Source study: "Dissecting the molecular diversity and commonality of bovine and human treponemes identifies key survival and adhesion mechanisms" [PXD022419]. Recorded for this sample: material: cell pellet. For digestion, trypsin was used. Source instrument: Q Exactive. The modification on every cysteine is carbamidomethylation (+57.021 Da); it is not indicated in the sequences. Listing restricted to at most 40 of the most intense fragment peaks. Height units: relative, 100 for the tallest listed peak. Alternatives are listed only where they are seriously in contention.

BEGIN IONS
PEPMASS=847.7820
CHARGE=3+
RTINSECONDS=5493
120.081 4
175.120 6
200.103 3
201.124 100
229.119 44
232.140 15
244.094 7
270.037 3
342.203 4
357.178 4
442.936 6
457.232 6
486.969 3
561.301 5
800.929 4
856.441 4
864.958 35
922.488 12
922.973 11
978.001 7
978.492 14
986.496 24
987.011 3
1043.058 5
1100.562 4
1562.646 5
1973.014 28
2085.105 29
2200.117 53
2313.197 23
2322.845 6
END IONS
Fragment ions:
y1	175.120
y2	232.140
y5	561.301
y14²⁺	800.929
y15²⁺	864.958
y16²⁺	922.488
y17²⁺	986.496
y18	2085.105
y18²⁺	1043.058
y19	2200.117
y19²⁺	1100.562
y20	2313.197
b2	229.119
b3	342.203
b4	457.232
y15-NH3²⁺	856.441
y17-NH3²⁺	978.001
a2	201.124
int(QA)	200.103
int(QD)	244.094
int(DIQ)	357.178
Sequence: DILDIQDQIQALRSEIESLEGR 90%
Formula: C107H181N31O40; Theoretical neutral mass: 2540.3082 Da; Matched intensity: 83%; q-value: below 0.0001; From protein: DUF4349 domain-containing protein (FUT82_05665, A0A0B7GXD1); Residues: 190-211